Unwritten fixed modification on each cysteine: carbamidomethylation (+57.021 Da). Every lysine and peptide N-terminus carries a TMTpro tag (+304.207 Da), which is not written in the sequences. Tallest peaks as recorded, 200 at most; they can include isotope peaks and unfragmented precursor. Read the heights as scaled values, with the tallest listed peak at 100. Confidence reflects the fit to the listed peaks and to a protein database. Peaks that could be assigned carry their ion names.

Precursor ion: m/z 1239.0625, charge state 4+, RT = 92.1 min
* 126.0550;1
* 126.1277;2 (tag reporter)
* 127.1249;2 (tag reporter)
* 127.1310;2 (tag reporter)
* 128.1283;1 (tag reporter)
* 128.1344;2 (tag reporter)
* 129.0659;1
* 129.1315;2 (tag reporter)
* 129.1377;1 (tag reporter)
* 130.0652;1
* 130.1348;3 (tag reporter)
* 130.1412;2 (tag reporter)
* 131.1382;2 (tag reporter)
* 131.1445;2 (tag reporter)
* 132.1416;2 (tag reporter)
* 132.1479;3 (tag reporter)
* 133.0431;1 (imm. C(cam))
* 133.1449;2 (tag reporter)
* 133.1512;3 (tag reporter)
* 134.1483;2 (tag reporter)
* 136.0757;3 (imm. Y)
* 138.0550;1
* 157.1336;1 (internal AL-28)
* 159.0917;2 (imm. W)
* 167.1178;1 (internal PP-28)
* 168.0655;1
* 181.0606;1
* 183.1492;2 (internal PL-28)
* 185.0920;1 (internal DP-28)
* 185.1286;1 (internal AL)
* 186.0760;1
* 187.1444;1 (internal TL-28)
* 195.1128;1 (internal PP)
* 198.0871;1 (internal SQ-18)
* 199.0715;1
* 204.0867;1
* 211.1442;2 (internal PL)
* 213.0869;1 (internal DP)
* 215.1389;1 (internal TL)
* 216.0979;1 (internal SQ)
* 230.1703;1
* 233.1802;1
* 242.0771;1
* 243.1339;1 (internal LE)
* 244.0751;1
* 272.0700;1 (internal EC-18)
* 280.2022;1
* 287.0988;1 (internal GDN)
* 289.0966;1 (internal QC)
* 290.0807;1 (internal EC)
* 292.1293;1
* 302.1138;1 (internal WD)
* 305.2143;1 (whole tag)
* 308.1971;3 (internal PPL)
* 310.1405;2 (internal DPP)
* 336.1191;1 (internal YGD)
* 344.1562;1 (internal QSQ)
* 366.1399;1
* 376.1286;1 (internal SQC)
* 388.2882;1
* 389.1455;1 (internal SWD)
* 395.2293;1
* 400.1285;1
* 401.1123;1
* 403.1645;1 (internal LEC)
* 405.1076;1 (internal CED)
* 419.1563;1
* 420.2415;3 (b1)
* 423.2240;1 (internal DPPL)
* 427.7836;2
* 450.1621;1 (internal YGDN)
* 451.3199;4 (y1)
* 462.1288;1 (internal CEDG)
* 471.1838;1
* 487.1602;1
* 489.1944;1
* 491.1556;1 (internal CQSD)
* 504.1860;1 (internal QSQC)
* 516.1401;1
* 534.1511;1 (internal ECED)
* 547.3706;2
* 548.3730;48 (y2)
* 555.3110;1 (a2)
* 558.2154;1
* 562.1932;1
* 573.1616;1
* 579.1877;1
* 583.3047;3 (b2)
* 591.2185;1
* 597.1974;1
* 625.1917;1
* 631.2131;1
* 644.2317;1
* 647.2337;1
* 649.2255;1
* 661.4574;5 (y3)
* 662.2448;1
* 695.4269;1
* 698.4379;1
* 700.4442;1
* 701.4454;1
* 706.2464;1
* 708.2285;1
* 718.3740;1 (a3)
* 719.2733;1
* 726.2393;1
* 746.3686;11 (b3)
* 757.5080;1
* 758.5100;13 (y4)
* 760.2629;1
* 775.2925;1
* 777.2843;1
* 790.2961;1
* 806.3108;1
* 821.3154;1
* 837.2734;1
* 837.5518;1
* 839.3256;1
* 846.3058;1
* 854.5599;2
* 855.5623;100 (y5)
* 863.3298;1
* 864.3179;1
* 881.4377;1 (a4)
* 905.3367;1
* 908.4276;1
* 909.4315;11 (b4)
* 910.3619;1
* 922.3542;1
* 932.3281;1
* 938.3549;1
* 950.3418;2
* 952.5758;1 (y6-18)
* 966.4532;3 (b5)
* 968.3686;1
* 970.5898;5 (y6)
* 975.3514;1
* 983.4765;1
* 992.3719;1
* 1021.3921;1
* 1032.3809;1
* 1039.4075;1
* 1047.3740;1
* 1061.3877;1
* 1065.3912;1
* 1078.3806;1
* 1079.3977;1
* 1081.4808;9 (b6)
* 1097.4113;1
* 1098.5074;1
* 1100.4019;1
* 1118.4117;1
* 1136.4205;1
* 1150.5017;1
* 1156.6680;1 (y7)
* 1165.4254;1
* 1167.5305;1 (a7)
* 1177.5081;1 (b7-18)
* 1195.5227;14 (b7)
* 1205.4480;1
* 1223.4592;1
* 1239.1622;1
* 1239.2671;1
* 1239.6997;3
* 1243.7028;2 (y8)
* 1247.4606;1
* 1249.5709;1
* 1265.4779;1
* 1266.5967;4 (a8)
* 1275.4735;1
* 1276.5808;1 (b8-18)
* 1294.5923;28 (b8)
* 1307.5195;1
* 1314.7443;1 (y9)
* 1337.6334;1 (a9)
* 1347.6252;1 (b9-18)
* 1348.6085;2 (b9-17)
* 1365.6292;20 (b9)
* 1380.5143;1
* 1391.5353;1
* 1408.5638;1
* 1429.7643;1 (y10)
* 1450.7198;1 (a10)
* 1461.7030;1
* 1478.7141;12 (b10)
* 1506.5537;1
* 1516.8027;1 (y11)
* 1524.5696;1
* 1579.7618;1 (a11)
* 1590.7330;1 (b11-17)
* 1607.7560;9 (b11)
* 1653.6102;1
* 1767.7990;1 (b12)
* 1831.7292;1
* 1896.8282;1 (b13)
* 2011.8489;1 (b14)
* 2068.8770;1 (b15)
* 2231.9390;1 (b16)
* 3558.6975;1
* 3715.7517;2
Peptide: DYYYGDNVALECEDGYTLEGSSQSQCQSDASWDPPLPK
Est. probability: 99%
Explained intensity: 85% | Backbone bonds with an ion: 27 of 37 | Stretches of unproven order: T17-Q27

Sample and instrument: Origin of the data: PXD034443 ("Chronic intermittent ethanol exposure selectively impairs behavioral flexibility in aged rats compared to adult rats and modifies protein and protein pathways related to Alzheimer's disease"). organism=Rattus norvegicus. Conditions of this sample: material: hippocampus; time: young adult (8 weeks old at start); tmt mix: ethanol gavage and water gavage rats; fraction: 12. The digestion used trypsin. Measured on Q Exactive HF.